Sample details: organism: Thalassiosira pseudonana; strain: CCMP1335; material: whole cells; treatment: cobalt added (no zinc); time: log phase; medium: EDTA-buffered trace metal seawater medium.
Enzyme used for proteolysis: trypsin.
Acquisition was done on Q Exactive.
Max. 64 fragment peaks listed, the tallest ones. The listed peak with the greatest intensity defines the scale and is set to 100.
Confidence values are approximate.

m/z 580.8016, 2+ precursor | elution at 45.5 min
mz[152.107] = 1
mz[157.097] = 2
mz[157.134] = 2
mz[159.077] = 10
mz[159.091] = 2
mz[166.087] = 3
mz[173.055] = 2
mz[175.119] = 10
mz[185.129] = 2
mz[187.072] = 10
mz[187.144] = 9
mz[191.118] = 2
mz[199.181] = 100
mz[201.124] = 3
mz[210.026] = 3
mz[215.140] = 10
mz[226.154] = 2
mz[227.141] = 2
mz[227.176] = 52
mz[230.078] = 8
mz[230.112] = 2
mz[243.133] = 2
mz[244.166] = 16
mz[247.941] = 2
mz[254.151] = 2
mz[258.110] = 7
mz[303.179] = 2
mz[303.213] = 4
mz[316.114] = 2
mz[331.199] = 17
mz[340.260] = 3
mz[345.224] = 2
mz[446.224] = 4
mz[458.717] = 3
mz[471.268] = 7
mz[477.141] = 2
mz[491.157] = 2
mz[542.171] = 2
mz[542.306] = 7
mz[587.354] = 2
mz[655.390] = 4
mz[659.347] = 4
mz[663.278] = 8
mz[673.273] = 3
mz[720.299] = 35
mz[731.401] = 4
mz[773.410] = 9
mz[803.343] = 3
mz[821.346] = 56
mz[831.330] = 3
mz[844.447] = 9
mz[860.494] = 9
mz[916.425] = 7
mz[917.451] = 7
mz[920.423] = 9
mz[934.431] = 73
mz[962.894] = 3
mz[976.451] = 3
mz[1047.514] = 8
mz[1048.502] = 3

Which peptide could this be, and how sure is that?
IILTGGC(+57.02)DSPK
Chance of being right: 99%

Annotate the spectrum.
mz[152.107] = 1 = none
mz[157.097] = 2 = none
mz[157.134] = 2 = none
mz[159.077] = 10 = internal-TG
mz[159.091] = 2 = none
mz[166.087] = 3 = none
mz[173.055] = 2 = none
mz[175.119] = 10 = none
mz[185.129] = 2 = none
mz[187.072] = 10 = none
mz[187.144] = 9 = internal-LT-CO
mz[191.118] = 2 = none
mz[199.181] = 100 = a2
mz[201.124] = 3 = none
mz[210.026] = 3 = none
mz[215.140] = 10 = internal-LT
mz[226.154] = 2 = y2-H2O
mz[227.141] = 2 = y2-NH3
mz[227.176] = 52 = b2
mz[230.078] = 8 = none
mz[230.112] = 2 = none
mz[243.133] = 2 = none
mz[244.166] = 16 = y2
mz[247.941] = 2 = none
mz[254.151] = 2 = none
mz[258.110] = 7 = none
mz[303.179] = 2 = none
mz[303.213] = 4 = none
mz[316.114] = 2 = none
mz[331.199] = 17 = y3
mz[340.260] = 3 = b3
mz[345.224] = 2 = none
mz[446.224] = 4 = y4
mz[458.717] = 3 = y9-H2O^2
mz[471.268] = 7 = none
mz[477.141] = 2 = none
mz[491.157] = 2 = none
mz[542.171] = 2 = none
mz[542.306] = 7 = none
mz[587.354] = 2 = none
mz[655.390] = 4 = none
mz[659.347] = 4 = none
mz[663.278] = 8 = y6
mz[673.273] = 3 = none
mz[720.299] = 35 = y7
mz[731.401] = 4 = none
mz[773.410] = 9 = none
mz[803.343] = 3 = y8-H2O
mz[821.346] = 56 = y8
mz[831.330] = 3 = none
mz[844.447] = 9 = none
mz[860.494] = 9 = none
mz[916.425] = 7 = y9-H2O
mz[917.451] = 7 = none
mz[920.423] = 9 = none
mz[934.431] = 73 = y9
mz[962.894] = 3 = none
mz[976.451] = 3 = none
mz[1047.514] = 8 = y10
mz[1048.502] = 3 = none

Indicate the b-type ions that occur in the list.
b2 and b3.

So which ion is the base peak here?
The peak at m/z 199.181 belongs to a2, i.e. the first 2 residues (II), charge 1+, minus CO.

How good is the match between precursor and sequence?
Theoretical m/z 580.8026; mass error -1.8 ppm.

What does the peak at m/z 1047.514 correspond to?
The signal at m/z 1047.514 corresponds to y10, namely the last 10 residues (ILTGGCDSPK), charge 1+.